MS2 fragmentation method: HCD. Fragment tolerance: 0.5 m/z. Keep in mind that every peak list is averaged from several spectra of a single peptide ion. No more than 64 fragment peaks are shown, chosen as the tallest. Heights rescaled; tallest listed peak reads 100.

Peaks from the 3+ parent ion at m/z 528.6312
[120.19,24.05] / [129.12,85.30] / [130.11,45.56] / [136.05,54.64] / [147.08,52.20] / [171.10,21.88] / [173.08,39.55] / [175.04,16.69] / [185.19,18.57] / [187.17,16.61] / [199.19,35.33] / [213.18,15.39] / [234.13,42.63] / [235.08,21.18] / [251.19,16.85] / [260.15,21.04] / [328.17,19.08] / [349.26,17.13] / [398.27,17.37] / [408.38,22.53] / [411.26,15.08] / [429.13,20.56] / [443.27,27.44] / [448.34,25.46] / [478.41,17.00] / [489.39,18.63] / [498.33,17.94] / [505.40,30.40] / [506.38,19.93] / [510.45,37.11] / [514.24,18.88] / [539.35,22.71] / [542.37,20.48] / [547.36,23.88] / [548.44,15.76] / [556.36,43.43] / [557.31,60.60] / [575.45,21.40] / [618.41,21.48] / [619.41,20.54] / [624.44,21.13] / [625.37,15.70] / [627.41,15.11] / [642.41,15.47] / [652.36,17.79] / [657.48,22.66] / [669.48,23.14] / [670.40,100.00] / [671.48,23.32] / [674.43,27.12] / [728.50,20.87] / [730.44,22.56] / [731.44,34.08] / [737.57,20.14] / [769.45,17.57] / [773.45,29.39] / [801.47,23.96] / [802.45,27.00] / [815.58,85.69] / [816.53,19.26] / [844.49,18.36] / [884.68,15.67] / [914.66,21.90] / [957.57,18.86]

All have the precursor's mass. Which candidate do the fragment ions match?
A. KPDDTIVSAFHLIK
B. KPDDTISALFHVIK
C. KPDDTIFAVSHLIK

Select A (KPDDTIVSAFHLIK).

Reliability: 0.99
Peak assignments:
ion	m/z
b6+	670.40
y7+	815.58
y1-H2O+	129.12
b5+	557.31
y1+	147.08
y4+	510.45
imm(F)	120.19
b6+ isotope	671.48
b5-H2O+	539.35
y5+	657.48
y7++	408.38
y8+	914.66
b3++	171.10
y2+	260.15
y6+ or y13++	728.50
b8++	429.13
y7+ isotope	816.53
y9++	514.24
b6-H2O+	652.36
b7+	769.45